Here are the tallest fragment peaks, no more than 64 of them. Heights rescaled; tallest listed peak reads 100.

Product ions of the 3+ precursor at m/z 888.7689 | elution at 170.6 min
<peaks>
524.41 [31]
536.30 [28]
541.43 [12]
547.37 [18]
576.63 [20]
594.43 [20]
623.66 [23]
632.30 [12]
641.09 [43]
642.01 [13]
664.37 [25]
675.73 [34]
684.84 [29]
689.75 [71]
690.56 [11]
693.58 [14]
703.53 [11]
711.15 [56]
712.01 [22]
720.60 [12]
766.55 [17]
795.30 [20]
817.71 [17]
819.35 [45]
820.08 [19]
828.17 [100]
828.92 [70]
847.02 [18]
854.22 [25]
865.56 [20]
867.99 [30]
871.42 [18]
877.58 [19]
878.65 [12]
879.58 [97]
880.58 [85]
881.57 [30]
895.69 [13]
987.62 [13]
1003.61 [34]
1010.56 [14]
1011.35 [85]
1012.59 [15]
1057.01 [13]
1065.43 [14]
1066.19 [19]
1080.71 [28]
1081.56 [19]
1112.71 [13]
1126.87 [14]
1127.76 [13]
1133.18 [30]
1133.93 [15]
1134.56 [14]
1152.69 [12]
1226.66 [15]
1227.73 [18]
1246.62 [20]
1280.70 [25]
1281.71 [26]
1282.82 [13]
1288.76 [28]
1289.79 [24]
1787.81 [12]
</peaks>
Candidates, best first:
1) (tmt)-GPPLGGGEGEAESADTMPFVM(ox)LTR (90%)
Modified residues: a TMT 6/10/11-plex tag on the N-terminus and oxidation on M21; Chemical formula: C111[13C]4H183N28[15N]O39S2; Monoisotopic mass: 2663.2774 Da; Error: +2.8 ppm; Intensity explained: 32%; Bonds covered: 7 of 23; From protein: Regulator of nonsense transcripts 2 (UPF2, Q9HAU5); Location: 1153-1176; Species: Homo sapiens; Neutral mass: 2663.285 Da
Annotated peaks:
ion	m/z
y4	536.30
b4	594.43
b12^2	641.09
b13-H2O^2	675.73
b14-H2O^2	711.15
b16-H2O^2	819.35
b16^2	828.17
y7	879.58
y8	1010.56
b20^2	1065.43
b10	1080.71
b10 iso1	1081.56
y10	1226.66
b12	1280.70

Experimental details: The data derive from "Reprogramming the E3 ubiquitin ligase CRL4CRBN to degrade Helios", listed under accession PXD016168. The analysed material came from Homo sapiens. Sample conditions: run type: fraction series; strain: Jurkat; material: cells; health: T-cell acute lymphoblastic leukemia cell line; time: 4 hours; tmt channels: vehicle (DMSO) x3, ALV1 1 µM, ALV2 1 µM; fraction: 18. Enzymatic digestion was performed using trypsin. The fragmentation method was CID, and the measurements were made on Orbitrap Fusion Lumos. Fragment masses are of low resolution, good to about 0.5 m/z.